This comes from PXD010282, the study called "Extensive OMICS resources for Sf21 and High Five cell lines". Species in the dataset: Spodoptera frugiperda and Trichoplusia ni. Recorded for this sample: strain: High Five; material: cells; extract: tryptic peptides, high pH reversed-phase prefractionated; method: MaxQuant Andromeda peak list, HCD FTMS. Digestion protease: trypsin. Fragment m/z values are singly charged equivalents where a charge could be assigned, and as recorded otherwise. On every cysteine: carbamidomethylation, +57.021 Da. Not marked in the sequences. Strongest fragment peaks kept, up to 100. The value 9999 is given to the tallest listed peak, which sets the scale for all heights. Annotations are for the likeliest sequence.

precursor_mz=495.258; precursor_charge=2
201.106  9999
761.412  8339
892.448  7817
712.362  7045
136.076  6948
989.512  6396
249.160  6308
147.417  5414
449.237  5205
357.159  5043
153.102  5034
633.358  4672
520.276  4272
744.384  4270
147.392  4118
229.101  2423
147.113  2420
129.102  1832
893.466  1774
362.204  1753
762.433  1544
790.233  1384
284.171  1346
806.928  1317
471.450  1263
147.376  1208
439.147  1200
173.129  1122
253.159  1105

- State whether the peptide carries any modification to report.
  None to report.

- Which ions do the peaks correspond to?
  147.113 [y1+]; 362.204 [y3+]; 449.237 [y4+]; 520.276 [y5+]; 633.358 [y6+]; 761.412 [y7+]; 229.101 [b2+]; 357.159 [b3+]; 129.102 [y1-H2O+]; 744.384 [y7-NH3+]; 201.106 [a2+]; 989.512 [parent+]

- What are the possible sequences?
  {"PMQLASSQK": 0.99}

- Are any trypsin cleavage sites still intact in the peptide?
  No.

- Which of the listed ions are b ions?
  b2 and b3.

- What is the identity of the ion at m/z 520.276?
  Peak m/z 520.276 -> y5+: the last 5 residues (ASSQK), charge 1+.